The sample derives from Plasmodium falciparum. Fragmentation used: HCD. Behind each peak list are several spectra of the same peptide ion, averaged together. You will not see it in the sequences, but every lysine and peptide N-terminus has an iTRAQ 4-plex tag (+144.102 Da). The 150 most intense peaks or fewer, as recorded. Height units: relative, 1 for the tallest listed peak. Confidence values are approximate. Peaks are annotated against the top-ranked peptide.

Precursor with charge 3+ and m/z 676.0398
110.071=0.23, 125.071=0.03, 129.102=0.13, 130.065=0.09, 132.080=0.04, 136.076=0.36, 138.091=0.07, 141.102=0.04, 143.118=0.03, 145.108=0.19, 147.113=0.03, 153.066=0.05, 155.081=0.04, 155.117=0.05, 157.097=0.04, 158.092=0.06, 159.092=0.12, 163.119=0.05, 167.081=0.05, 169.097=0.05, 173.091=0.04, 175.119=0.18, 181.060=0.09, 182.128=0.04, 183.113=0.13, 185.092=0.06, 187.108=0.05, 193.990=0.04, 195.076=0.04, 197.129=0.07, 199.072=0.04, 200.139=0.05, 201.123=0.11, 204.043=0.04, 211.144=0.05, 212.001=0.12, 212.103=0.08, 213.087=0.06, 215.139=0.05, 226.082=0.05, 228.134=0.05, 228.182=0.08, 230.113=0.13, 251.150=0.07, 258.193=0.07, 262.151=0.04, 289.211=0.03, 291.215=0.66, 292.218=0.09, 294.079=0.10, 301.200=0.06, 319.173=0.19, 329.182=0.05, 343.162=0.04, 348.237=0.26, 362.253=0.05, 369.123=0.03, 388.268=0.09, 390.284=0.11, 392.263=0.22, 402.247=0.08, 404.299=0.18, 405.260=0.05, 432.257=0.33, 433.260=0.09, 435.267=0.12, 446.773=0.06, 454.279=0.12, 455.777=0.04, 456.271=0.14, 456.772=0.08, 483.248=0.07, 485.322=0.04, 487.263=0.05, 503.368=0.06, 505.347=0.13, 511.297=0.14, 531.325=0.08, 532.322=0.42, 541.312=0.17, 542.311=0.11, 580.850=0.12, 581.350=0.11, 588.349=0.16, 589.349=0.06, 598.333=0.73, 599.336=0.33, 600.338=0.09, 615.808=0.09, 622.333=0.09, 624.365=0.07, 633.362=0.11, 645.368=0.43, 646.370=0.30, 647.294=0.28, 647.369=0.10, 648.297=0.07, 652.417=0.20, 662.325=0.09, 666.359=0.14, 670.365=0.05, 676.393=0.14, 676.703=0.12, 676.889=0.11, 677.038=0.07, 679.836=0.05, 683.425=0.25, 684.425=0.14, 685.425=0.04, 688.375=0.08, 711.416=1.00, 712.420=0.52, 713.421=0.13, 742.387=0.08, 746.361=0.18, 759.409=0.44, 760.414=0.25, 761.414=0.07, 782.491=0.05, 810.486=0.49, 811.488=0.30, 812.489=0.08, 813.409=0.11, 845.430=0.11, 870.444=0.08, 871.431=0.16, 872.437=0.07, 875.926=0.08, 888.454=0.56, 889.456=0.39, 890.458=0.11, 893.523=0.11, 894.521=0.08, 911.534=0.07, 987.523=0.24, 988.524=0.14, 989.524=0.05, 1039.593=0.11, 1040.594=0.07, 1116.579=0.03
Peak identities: 175.119 is y1 +R, 262.151 is y2 +S, 319.173 is y3 +G, 432.257 is y4 +L, 531.325 is y5 +V, 588.349 is y6 +G, 645.368 is y7 +G, 759.409 is y8 +N, 888.454 is y9 +E, 987.523 is y10 +V, 258.193 is b1 +I, 541.312 is b4 +GPE, 598.333 is b5 +G, 711.416 is b6 +L, 810.486 is b7 +V, 911.534 is b8 +T, 1039.593 is b9 +Q, 158.092 is y1-NH3, 742.387 is y8-NH3, 870.444 is y9-H2O, 871.431 is y9-NH3, 893.523 is b8-H2O, 683.425 is a6, 782.491 is a7, 670.365 is p-NH3+++, 129.102 is GV-CO internal, 155.081 is GP internal, 157.097 is GV internal, 183.113 is VT-H2O internal, 200.139 is QV-CO internal, 201.123 is VT internal, 212.103 is TQ-H2O internal, 228.134 is QV internal, 230.113 is TQ internal, 329.182 is VTQ internal, 343.162 is VEN internal, 145.108 is intact tag, 433.260 is y4 M+1, 542.311 is b4 M+1, 589.349 is y6 M+1, 599.336 is b5 M+1, 600.338 is b5 M+2, 646.370 is y7 M+1, 647.369 is y7 M+2, 684.425 is a6 M+1, 685.425 is a6 M+2, 712.420 is b6 M+1, 713.421 is b6 M+2, 760.414 is y8 M+1, 761.414 is y8 M+2, 811.488 is b7 M+1, 812.489 is b7 M+2, 872.437 is y9-NH3 M+1, 889.456 is y9 M+1, 890.458 is y9 M+2, 894.521 is b8-H2O M+1, 988.524 is y10 M+1, 989.524 is y10 M+2, 1040.594 is b9 M+1
First choice: IGPEGLVTQVENGGVLGSR 0.99
Elemental formula: C84[13C]3H148N25[15N]O29 | Calculated monoisotopic mass: 2025.0977 Da | Intensity explained: 57% | Order not fixed by the main ion series: G2-E4